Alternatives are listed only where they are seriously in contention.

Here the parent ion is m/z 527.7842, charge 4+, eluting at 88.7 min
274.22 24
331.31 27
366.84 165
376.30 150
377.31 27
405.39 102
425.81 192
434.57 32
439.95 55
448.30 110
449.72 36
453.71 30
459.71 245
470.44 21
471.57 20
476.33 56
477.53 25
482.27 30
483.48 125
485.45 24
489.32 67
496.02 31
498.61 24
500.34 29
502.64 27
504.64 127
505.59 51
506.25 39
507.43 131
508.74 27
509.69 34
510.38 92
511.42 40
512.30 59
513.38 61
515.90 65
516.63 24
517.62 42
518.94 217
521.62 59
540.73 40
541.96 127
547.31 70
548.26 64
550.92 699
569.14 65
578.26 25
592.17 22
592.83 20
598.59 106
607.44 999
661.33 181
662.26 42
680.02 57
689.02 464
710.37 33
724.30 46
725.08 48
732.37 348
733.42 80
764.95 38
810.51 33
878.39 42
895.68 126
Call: (tmt)-VFANAYLSDLGGC(cam)IK(tmt), carrying a sodium ion in place of a proton (+21.982 Da) at an undetermined site
P(correct): 0.90
Protein: Aldehyde dehydrogenase 1A1 (Aldh1a1, P24549)
Matched peaks: b5++ at 366.84, y1 at 376.30, y1 isotope at 377.31, a2 at 448.30, b2 at 476.33, y2 at 489.32, b7++ at 504.64, y7++ at 507.43, y8-H2O++ at 541.96, b3 at 547.31, y8++ at 550.92, y9++ at 607.44, b4 at 661.33, b4 isotope at 662.26, y10++ at 689.02, y11++ at 724.30, b5 at 732.37, b5 isotope at 733.42, b6-NH3 at 878.39

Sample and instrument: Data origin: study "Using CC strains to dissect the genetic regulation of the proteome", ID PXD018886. Organism(s): Mus musculus. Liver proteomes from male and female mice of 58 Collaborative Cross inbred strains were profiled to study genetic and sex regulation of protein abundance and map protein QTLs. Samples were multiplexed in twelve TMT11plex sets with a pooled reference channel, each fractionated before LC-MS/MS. Sample conditions: material: liver; strain: Collaborative Cross inbred strains (mixed); mixed: 10 Collaborative Cross mice of both sexes plus pooled reference channel. The proteins had been digested by trypsin. Fragmentation by CID; spectra measured on Orbitrap Fusion Lumos. Expect fragment mass errors of up to 0.5 m/z.